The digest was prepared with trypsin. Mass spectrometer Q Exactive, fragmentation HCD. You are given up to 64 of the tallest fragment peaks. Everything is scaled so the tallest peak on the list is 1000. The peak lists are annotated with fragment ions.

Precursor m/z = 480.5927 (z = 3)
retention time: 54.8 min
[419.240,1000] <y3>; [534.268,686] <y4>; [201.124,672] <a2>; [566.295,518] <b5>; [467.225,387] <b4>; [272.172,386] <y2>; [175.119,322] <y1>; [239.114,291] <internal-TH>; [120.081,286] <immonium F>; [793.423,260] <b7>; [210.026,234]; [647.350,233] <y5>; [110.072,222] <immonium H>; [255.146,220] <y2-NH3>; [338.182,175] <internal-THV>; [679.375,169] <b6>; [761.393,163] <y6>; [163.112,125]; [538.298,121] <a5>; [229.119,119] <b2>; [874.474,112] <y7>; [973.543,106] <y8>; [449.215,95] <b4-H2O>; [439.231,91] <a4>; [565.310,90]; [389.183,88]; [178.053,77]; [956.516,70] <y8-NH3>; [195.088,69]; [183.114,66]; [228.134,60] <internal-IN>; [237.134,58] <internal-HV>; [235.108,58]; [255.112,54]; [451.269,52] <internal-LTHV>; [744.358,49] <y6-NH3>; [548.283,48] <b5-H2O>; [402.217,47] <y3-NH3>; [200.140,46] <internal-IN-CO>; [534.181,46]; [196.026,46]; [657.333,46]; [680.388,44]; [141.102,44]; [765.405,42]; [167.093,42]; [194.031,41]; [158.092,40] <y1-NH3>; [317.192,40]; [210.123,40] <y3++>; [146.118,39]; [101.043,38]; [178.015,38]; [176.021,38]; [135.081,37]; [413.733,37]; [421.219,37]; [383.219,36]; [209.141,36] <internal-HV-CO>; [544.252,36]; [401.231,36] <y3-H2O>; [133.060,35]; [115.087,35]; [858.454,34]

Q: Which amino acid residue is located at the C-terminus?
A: Arginine (R).

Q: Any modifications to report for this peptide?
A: Nope.

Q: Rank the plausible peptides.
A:
* DLTHVINLDFPR | very strong, 99%

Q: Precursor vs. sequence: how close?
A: The error is -0.4 ppm relative to the theoretical m/z of 480.5929.

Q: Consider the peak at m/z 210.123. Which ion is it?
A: The peak at m/z 210.123 is y3++: the last 3 residues (FPR), charge 2+.